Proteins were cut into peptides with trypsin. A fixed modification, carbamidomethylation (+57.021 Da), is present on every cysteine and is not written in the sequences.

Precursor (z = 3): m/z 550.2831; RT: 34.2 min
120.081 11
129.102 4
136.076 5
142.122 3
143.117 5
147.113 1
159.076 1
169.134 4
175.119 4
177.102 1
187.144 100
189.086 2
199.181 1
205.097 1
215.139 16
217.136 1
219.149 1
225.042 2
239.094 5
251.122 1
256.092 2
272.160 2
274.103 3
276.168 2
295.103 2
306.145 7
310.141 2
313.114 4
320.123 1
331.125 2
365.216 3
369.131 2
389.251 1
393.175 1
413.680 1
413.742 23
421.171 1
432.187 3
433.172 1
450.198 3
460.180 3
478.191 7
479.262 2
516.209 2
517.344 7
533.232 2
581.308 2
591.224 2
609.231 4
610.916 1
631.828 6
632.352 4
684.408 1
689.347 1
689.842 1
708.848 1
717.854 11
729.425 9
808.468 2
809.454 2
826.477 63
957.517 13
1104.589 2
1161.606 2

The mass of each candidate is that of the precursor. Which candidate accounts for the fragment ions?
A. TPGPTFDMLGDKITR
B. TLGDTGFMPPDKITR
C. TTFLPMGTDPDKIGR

Answer: B

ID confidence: 99%
Interpreted peaks: 120.081 = F immonium; 159.076 = TG internal; 175.119 = y1; 177.102 = GF-CO internal; 187.144 = a2; 205.097 = GF internal; 215.139 = b2; 256.092 = GDT-H2O internal; 272.160 = b3; 274.103 = GDT internal; 276.168 = y2; 306.145 = TGF internal; 310.141 = PPD internal; 331.125 = GDTG internal; 365.216 = y6(2+); 389.251 = y3; 413.742 = y7(2+); 421.171 = DTGF internal; 479.262 = y8(2+); 517.344 = y4; 581.308 = y10(2+); 631.828 = y11(2+); 689.347 = y12(2+); 689.842 = y12(2+) M+1; 708.848 = y13-H2O(2+); 717.854 = y13(2+); 729.425 = y6; 808.468 = y7-H2O; 809.454 = y7-NH3; 826.477 = y7; 957.517 = y8; 1104.589 = y9; 1161.606 = y10